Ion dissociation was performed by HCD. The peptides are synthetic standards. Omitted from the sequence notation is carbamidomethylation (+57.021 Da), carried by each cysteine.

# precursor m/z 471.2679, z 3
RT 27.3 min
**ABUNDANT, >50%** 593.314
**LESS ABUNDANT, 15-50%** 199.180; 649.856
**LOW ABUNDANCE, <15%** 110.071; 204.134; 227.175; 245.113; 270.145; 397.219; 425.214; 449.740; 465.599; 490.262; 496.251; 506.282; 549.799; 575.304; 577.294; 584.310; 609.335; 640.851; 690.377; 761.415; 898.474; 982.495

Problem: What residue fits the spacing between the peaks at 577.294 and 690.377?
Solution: The spacing of 113.083 matches leucine or isoleucine (L/I), whose residue mass is 113.084.

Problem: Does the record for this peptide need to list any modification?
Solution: No.

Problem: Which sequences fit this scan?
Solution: IISSIHAISSAQGK (confidence 0.99)

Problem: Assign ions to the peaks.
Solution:
204.134,y2
490.262,y5
577.294,y6
690.377,y7
761.415,y8
898.474,y9
449.740,y9++
506.282,y10++
549.799,y11++
593.314,y12++
649.856,y13++
227.175,b2
584.310,y12-H2O++
640.851,y13-H2O++
199.180,a2
425.214,int(SSIH)
110.071,imm. H